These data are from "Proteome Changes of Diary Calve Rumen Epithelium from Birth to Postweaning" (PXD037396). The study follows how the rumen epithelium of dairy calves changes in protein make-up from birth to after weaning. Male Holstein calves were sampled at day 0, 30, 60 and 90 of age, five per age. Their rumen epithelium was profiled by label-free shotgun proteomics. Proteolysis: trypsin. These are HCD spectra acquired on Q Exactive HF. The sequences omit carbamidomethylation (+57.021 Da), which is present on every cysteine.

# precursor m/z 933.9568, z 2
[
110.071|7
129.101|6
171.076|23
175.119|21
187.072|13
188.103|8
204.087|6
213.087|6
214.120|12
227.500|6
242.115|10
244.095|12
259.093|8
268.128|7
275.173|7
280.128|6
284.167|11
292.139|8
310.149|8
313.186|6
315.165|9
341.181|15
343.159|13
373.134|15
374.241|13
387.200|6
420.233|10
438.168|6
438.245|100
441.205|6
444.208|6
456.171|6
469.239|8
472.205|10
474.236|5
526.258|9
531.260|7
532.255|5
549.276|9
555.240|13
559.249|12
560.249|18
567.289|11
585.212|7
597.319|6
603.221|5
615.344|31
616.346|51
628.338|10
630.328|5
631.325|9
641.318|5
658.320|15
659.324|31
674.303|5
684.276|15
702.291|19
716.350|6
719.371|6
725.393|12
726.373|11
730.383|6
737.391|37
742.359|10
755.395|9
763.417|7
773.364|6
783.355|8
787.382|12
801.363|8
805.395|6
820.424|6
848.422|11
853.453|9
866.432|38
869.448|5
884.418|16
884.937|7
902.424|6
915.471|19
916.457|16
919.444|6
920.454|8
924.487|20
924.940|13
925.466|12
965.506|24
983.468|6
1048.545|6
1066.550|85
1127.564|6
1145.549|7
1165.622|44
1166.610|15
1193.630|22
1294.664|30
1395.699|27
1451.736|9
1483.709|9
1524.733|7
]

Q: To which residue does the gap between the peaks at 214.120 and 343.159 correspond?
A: The interval measures 129.039 and matches glutamate (E), residue mass 129.043.

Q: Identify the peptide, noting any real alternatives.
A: VGGEETEVTVEGLEPGHK
Conf.: near certain

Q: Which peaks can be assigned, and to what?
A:
110.07: Imm-H
129.10: a2
187.07: int. GE
214.12: b3
259.09: int. EE
284.17: y2
292.14: int. PGH
315.17: a4
343.16: b4
373.13: int. GGEE
420.23: y4-H2O
438.25: y4
444.21: a5
472.21: b5
549.28: y5-H2O
555.24: b6-H2O
567.29: y5
684.28: b7-H2O
702.29: b7
719.37: y7-H2O
737.39: y7
773.36: a8
783.36: b8-H2O
801.36: b8
848.42: y8-H2O
866.43: y8
884.42: y17(2+)
902.42: b9
924.94: parent-H2O(2+)
965.51: y9
983.47: b10-H2O
1048.55: y10-H2O
1066.55: y10
1165.62: y11
1294.66: y12
1395.70: y13
1524.73: y14

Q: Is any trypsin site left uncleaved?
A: The peptide contains none.

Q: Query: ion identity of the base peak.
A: The peak at m/z 438.245 belongs to y4, i.e. the last 4 residues (PGHK), charge 1+.